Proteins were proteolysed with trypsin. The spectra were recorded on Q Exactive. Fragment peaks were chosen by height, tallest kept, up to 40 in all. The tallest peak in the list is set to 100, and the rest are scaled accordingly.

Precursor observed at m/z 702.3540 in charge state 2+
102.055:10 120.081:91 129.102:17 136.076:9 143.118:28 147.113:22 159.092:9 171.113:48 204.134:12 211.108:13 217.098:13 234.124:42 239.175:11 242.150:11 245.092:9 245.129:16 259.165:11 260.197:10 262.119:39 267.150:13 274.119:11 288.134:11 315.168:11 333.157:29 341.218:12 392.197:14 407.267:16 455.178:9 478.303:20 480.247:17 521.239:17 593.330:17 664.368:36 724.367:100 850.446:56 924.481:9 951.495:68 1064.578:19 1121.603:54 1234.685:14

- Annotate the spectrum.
  imm E (102.06), imm F (120.08), y1-H2O (129.10), y1 (147.11), y2 (204.13), a2 (234.12), b2-NH3 (245.09), b2 (262.12), y3-H2O (315.17), b3 (333.16), int(PFF) (392.20), y4 (480.25), int(PFFE) (521.24), y6 (724.37), y8 (924.48)

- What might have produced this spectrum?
  NFAFSIPFFEGK, probability 0.99
Likely interfering peptide: VALGLTWADAFLK (2+), giving b2 (171.11), y2 (260.20), b4 (341.22), y3 (407.27), y4 (478.30), y5 (593.33), y6 (664.37), y7 (850.45), y8 (951.50), y9 (1064.58), y10 (1121.60), y11 (1234.69)